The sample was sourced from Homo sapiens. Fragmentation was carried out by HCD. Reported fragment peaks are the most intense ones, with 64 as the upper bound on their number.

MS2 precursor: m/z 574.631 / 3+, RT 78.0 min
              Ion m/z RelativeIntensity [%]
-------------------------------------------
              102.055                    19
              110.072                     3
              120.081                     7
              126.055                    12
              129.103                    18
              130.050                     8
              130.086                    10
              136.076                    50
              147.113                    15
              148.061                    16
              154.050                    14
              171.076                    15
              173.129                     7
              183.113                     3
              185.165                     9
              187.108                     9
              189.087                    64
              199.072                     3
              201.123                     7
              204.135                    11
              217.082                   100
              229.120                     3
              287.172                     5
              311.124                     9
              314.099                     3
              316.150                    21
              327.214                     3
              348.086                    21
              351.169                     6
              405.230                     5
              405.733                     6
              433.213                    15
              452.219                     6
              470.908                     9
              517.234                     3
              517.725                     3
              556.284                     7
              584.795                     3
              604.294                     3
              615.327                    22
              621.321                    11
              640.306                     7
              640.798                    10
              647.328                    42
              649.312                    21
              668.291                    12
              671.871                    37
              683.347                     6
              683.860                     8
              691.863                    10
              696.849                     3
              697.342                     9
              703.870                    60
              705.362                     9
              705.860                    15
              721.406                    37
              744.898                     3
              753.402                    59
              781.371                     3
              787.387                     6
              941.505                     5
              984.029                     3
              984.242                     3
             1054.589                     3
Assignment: SEVLGRPTTLSETM[Oxidation]GK
Estimated confidence: very strong
Competing matches: none found
Calculated mass: 1720.8666 Da | Explained intensity: 63% | Cleavages seen: 9 of 15 | Protein: UDP-glucuronosyltransferase 2B7 (UGT2B7, P16662) | Location: 237-252 | Precursor neutral mass: 1720.871 Da | Order not fixed by the main ion series: S1-E2, G5-T9, S11-E12
Annotation:
147.113: y1 +K
204.135: y2 +G
351.169: y3 +M[Oxidation]
452.219: y4 +T
668.291: y6 +SE
781.371: y7 +L
647.328: y12++
703.870: y13++ +L
753.402: y14++ +V
217.082: b2 +SE
316.150: b3 +V
941.505: b9
1054.589: b10 +L
129.103: y1-H2O
130.086: y1-NH3
187.108: y2-NH3
287.172: y3-CH4SO
604.294: y6-CH4SO
615.327: y12-CH4SO++
671.871: y13-CH4SO++
199.072: b2-H2O
721.406: b7-H2O
189.087: a2
173.129: int LS-CO
183.113: int LS-H2O
201.123: int LS
229.120: int EV
327.214: int LGR
102.055: imm E